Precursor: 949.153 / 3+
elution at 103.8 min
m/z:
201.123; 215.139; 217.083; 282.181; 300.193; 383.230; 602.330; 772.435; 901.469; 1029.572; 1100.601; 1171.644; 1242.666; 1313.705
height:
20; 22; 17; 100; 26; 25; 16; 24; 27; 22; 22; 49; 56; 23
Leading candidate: LSVLTSELAADSESEAAAAKEAVQEAVR
Probability correct: 90%
Elemental formula: C119H201N33O47 | Share of listed intensity explained: 94% | Cleavages seen: 10 of 27 | Measured neutral mass: 2844.437 Da
Marked peaks: {"602.330": "y_5", "772.435": "y_7", "901.469": "y_8", "1029.572": "y_9", "1171.644": "y_11", "1242.666": "y_12", "1313.705": "y_13", "201.123": "b_2", "300.193": "b_3", "1100.601": "b_11", "282.181": "b_3-H2O", "215.139": "int LT", "217.083": "int SE"}

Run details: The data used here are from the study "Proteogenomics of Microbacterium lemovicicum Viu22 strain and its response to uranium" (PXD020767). Sample organism: Microbacterium sp. LEw-1055. For digestion, trypsin was used. Note that the instrument was Q Exactive HF.